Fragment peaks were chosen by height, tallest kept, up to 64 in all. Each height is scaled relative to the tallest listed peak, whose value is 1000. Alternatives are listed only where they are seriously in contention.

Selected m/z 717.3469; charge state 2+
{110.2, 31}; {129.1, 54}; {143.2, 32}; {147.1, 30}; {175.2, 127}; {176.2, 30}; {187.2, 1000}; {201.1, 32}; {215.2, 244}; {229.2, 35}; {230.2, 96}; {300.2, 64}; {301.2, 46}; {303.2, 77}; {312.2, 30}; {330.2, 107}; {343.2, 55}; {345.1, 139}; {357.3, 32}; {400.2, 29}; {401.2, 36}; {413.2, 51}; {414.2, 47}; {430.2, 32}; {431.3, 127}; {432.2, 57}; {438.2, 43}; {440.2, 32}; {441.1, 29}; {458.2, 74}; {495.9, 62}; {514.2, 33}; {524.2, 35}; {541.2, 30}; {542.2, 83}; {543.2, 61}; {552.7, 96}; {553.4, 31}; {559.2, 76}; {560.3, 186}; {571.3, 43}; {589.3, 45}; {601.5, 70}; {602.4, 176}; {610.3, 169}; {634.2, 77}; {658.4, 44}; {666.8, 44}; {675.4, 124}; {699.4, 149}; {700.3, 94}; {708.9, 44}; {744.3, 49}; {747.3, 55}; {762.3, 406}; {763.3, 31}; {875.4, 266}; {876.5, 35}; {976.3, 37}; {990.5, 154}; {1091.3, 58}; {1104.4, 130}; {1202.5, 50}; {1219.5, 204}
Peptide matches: {"TLDNDLSDEQRK": 0.99}
Mods: none | Theoretical neutral mass: 1432.6794 Da | Precursor error: -0.1 ppm | Cleavages seen: 11 of 11 | From protein: Putative virion structural protein 10 (SPN3US_0084, G5DEH7) | Position in protein: 102-113 | Observed mass: 1432.679 Da
Labelled peaks: [(129.1, "y1-H2O"), (147.1, "y1"), (187.2, "a2"), (215.2, "b2"), (303.2, "y2"), (312.2, "b3-H2O"), (330.2, "b3"), (413.2, "y3-H2O"), (431.3, "y3"), (438.2, "y7 2+"), (495.9, "y8 2+"), (541.2, "b5-H2O"), (542.2, "b5-NH3"), (552.7, "y9 2+"), (559.2, "b5"), (560.3, "y4"), (610.3, "y10 2+"), (666.8, "y11 2+"), (675.4, "y5"), (744.3, "y6-H2O"), (762.3, "y6"), (763.3, "y6 isotope"), (875.4, "y7"), (876.5, "y7 isotope"), (990.5, "y8"), (1104.4, "y9"), (1202.5, "y10-NH3"), (1219.5, "y10")]

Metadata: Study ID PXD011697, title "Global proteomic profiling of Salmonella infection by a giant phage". The sample originates from Salmonella phage SPN3US. Conditions of this sample: material: cells; medium: M9CA medium with glucose. Proteolytic enzyme: trypsin. Data were collected on Orbitrap Fusion Lumos. Fragment masses are of low resolution, good to about 0.5 m/z.